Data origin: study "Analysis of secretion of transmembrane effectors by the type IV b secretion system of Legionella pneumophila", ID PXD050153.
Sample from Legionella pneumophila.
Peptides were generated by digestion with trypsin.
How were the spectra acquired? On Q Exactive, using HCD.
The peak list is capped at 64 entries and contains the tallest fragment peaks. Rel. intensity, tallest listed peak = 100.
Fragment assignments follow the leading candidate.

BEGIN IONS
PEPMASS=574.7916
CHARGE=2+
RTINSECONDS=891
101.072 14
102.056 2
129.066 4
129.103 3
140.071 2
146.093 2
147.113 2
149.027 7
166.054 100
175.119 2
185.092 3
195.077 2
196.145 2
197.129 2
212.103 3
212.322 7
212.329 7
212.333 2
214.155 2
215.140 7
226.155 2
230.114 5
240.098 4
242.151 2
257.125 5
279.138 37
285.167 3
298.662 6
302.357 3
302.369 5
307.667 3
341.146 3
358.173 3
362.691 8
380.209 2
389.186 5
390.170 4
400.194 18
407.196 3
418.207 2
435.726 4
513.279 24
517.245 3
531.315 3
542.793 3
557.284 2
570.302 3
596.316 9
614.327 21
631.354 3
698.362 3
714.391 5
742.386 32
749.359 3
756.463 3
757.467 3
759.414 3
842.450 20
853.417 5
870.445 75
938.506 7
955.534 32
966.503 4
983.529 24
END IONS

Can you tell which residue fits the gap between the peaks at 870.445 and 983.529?
The gap equals 113.084 and corresponds to leucine or isoleucine (L/I), which has a residue mass of 113.084.

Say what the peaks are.
m/z 166.054: y1
m/z 870.445: b7
m/z 279.138: y2
m/z 955.534: a8
m/z 742.386: b6
m/z 983.529: b8
m/z 513.279: b4
m/z 614.327: b5
m/z 842.450: a7
m/z 400.194: b3
m/z 101.072: Q immonium
m/z 596.316: b5-H2O
m/z 362.691: b6-H2O^2
m/z 215.140: y2-CH4SO
m/z 298.662: b5-H2O^2
m/z 389.186: y3-H2O
m/z 714.391: a6
m/z 853.417: b7-NH3
m/z 230.114: TQ internal
m/z 257.125: QQ internal
m/z 390.170: y3-NH3
m/z 435.726: b7^2
m/z 966.503: b8-NH3
m/z 358.173: TQQ internal
m/z 542.793: p-CH4SO^2
m/z 212.103: TQ-H2O internal
m/z 285.167: b2
m/z 307.667: b5^2
m/z 407.196: y3
m/z 517.245: y4-H2O
m/z 242.151: QI internal
m/z 214.155: QI-CO internal
m/z 102.056: y1-CH4SO

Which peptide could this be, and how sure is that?
RQDITQQIM[Oxidation] (prob. 99%)

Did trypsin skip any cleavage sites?
1 altogether: after R1.

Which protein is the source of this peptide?
NADH-quinone oxidoreductase subunit J (O6C86_04675, A0AAP3HCY4), residues 195 to 203 (shared; other genes: 5).

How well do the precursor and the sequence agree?
We calculate m/z 574.7901, so the error is +2.7 ppm.